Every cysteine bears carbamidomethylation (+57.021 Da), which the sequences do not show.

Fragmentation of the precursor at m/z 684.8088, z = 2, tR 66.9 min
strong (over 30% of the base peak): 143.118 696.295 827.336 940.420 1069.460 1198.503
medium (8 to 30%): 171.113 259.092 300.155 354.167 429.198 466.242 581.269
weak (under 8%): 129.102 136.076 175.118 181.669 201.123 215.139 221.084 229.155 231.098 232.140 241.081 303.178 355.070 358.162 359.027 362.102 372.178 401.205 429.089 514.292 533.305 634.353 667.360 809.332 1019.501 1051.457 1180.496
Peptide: AVEEIMDDYAGR (0.99)
Modified residues: none
Formula: C57H89N15O22S
Calculated mass: 1367.6027 Da
Share of listed intensity explained: 90%
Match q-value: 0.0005
Residues the ladder does not order: A1-V2
What each peak is:
- 136.076: imm(Y)
- 143.118: a2
- 171.113: b2
- 175.118: y1
- 231.098: internal EE-28
- 232.140: y2
- 241.081: internal EE-18
- 259.092: internal EE
- 300.155: b3
- 303.178: y3
- 354.167: internal EEI-18
- 358.162: internal VEE
- 362.102: internal MDD
- 372.178: internal EEI
- 401.205: a4
- 429.198: b4
- 466.242: y4
- 581.269: y5
- 696.295: y6
- 809.332: y7-18
- 827.336: y7
- 940.420: y8
- 1051.457: y9-18
- 1069.460: y9
- 1180.496: y10-18
- 1198.503: y10

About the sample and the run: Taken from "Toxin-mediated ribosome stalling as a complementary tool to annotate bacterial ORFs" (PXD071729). In terms of species, the sample is from Mycobacterium tuberculosis H37Rv. Protease used: trypsin. Source instrument: Orbitrap Eclipse.